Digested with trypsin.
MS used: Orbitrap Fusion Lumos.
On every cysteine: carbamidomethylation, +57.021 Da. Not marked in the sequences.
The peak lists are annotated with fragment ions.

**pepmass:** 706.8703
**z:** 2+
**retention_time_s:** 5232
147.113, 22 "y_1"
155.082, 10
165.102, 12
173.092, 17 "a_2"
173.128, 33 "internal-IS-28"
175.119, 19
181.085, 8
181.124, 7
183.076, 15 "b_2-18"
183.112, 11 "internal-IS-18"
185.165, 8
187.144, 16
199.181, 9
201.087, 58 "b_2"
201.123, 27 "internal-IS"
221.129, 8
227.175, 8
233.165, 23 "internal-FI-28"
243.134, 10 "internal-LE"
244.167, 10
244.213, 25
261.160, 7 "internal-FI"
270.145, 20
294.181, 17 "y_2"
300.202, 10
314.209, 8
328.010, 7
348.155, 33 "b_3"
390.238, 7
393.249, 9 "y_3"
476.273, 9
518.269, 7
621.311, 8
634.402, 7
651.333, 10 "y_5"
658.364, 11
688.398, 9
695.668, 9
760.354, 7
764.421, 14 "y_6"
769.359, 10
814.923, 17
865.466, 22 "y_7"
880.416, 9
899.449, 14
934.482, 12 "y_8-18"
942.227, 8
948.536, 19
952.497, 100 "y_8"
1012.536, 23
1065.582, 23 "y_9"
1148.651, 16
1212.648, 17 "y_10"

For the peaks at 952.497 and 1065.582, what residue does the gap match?
The observed gap, 113.085, agrees with the residue mass of leucine or isoleucine (L/I), 113.084.

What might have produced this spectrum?
EAFISTLEEVFK (almost certain)

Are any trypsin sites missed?
Missed sites: 0.

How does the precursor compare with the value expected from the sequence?
With a calculated m/z of 706.8690, the error comes to +1.8 ppm.

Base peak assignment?
The signal at m/z 952.497 is annotated y_8: the last 8 residues (STLEEVFK), charge 1+.

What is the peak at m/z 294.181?
The ion y_2 accounts for m/z 294.181: the last 2 residues (FK), charge 1+.